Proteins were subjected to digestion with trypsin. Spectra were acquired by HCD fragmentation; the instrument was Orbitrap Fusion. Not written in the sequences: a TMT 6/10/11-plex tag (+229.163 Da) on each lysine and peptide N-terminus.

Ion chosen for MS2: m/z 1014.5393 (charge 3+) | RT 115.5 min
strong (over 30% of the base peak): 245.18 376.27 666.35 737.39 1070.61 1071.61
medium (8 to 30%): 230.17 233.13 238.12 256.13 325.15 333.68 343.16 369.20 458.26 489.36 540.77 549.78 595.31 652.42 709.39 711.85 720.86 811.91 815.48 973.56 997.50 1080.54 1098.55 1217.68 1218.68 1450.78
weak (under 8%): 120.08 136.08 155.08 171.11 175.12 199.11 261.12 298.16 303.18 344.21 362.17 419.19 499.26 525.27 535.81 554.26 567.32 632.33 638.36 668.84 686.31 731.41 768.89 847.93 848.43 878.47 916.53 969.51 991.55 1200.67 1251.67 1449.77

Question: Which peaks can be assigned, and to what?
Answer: y1 +K = 376.27; y2 +L = 489.36; y2^2+ = 245.18; y3 +Y = 652.42; y4 +Y = 815.48; y5 +T = 916.53; y6 +G = 973.56; y7 +P = 1070.61; y7^2+ = 535.81; y8 +F = 1217.68; b1 +N = 344.21; b2 +N = 458.26; b3 +H = 595.31; b3^2+ = 298.16; b4 +A = 666.35; b4^2+ = 333.68; b5 +A = 737.39; b5^2+ = 369.20; b7 +PY = 997.50; b7^2+ = 499.26; b8 +T = 1098.55; b8^2+ = 549.78; b12^2+ = 720.86; b8-18 = 1080.54; b8-18^2+ = 540.77; b12-18^2+ = 711.85; b14-18^2+ = 811.91; a3 = 567.32; a4 = 638.36; a5 = 709.39; a7 = 969.51; internal PG = 155.08; internal TP-28 = 171.11; internal TP = 199.11; internal PY-28 = 233.13; internal PTG-18 = 238.12; internal PTG = 256.13; internal PY = 261.12; internal PTGS = 343.16; internal PYT = 362.17; internal PGTY = 419.19; imm F = 120.08; imm Y = 136.08; intact tag = 230.17; y7 M+1 = 1071.61; y8 M+1 = 1218.68

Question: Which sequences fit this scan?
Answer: NNHAAPYTPTGSISALFPGTYYLK [99%]

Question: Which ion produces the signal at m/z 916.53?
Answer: mz=916.53; ion=y5; description=the last 5 residues (TYYLK), charge 1+